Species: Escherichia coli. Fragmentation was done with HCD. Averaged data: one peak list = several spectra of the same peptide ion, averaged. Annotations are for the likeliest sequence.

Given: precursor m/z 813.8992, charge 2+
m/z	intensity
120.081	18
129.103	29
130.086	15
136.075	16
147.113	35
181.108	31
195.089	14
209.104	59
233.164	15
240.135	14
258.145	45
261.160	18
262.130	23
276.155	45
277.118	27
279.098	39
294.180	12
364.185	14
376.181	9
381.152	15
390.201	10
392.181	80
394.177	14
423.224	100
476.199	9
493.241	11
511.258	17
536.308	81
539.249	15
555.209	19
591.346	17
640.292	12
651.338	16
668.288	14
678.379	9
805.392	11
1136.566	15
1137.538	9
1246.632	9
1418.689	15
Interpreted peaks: 147.113: y1, 294.180: y2, 591.346: y5, 678.379: y6, 1418.689: y13, 209.104: b2, 129.103: y1-18, 130.086: y1-17, 262.130: b3-18, 181.108: a2, 805.392: precursor-17^2, 120.081: Imm-F, 136.075: Imm-Y
Putative IDs:
  HAAGTAYYNSPSLFK (high, 90%)
Matched intensity: 30%
Cleavages seen: 5 of 14
From protein: Uncharacterized sulfatase YdeN (ydeN, P77318)
Residues: 229-243
Order not fixed by the main ion series: H1-A2, A3-N9, P11-L13